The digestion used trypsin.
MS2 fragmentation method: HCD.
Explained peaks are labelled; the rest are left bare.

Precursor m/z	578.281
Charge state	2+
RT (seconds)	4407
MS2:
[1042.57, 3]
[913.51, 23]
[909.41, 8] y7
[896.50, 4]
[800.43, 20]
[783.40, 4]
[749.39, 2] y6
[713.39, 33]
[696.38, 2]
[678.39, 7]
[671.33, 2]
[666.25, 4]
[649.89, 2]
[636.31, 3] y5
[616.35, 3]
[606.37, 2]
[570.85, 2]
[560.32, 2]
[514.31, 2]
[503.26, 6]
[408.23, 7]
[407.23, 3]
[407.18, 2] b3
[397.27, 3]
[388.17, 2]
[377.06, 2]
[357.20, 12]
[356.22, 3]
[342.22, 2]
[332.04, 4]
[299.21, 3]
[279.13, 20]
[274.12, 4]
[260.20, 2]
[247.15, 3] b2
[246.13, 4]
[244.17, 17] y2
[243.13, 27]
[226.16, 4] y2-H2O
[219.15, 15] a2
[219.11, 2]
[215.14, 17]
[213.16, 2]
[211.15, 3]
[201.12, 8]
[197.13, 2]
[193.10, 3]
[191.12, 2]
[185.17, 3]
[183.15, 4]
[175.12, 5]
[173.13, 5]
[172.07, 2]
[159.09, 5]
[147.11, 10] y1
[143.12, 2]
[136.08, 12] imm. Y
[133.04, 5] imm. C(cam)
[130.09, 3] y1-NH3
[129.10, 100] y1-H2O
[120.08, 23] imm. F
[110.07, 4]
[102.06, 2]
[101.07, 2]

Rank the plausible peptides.
- FVC(cam)LNYDPK - firm

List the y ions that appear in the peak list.
y1, y2, y5, y6 and y7.